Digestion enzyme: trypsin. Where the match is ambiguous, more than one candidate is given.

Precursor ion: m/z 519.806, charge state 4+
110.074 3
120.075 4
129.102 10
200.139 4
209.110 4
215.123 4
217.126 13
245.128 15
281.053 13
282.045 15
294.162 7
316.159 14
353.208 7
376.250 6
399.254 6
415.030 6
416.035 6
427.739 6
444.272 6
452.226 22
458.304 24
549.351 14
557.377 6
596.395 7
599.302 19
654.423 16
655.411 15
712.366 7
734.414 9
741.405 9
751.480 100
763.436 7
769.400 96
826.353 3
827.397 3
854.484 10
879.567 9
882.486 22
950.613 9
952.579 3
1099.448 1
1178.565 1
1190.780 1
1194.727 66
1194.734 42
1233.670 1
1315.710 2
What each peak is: 110.07 imm H | 200.14 AK internal | 245.13 PF internal | 376.25 y7++ | 452.23 b5 | 458.30 y4 | 549.35 y10++ | 557.38 y5 | 599.30 b6 | 654.42 y6 | 712.37 b7 | 741.41 a8 | 751.48 y7 | 769.40 b8 | 854.48 a9 | 879.57 y8 | 882.49 b9 | 950.61 y9 | 1194.73 y11
Peptide: SGVHAFLGIPFAKPPVGLLR 0.99
Calculated mass: 2075.2044 Da | Bond coverage: 12 of 19